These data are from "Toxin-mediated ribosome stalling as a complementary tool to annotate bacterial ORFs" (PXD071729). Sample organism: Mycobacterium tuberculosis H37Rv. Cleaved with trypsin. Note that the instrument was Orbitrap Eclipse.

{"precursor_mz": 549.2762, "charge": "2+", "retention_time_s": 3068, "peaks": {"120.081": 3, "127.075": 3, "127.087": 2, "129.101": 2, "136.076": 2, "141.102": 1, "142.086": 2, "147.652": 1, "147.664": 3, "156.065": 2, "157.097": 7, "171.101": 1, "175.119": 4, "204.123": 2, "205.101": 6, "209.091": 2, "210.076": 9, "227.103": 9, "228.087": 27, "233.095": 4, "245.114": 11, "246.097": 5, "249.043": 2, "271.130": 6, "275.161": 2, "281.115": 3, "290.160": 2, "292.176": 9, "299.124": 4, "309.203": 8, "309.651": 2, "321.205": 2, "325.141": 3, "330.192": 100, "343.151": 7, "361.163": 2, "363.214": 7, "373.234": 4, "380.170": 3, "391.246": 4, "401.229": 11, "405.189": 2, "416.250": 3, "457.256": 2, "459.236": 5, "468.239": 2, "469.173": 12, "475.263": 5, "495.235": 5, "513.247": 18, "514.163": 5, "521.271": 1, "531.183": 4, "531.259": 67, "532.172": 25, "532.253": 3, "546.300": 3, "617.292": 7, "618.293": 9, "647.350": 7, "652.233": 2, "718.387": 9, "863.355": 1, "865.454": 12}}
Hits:
* TMFATAGAATR, fairly confident, 90%
Chemical formula: C46H76N14O15S | Precursor mass error: +3.9 ppm | Organism: Mycobacterium tuberculosis | Neutral mass: 1096.538 Da | Order not fixed by the main ion series: T1-M2, G7-T10
What each peak is: 120.081 (imm(F)) | 175.119 (y1+) | 205.101 (a2+) | 233.095 (b2+) | 380.170 (b3+) | 457.256 (y5-H2O+) | 475.263 (y5+) | 546.300 (y6+) | 647.350 (y7+) | 718.387 (y8+) | 865.454 (y9+)